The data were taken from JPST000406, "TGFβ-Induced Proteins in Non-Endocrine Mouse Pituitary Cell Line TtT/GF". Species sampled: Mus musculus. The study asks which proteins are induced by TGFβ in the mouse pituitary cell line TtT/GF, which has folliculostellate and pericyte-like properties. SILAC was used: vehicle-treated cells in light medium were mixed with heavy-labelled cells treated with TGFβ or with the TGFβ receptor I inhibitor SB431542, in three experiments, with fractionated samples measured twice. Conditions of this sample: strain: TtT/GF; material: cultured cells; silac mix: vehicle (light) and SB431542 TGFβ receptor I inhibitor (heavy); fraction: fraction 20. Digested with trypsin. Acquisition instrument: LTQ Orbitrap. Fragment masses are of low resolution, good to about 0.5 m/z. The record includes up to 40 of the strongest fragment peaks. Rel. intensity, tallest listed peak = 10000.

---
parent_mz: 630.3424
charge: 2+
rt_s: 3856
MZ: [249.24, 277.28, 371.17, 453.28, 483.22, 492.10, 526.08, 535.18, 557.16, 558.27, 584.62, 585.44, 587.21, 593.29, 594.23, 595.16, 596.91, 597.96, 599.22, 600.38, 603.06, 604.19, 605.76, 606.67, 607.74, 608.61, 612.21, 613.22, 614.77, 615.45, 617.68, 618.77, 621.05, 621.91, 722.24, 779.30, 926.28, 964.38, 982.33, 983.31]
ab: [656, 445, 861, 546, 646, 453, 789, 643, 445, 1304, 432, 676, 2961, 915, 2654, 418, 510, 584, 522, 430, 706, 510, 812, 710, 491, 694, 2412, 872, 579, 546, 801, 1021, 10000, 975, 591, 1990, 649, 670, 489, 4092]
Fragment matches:
ion	m/z
y(10)++	492.10
y(7)	722.24
y(8)	779.30
y(9)	926.28
y(10)	983.31
Candidates, best first:
1. YLGFGTPSNLGK(+6.02) (0.85)
Modified residues: a heavy SILAC label on K12
Precursor error: +3.9 ppm
Intensity explained: 17%
Backbone bonds with an ion: 4 of 11
Protein: ATP-dependent clpX-like chaperone, mitochondrial (Clpx, Q9JHS4)
Location: 439-450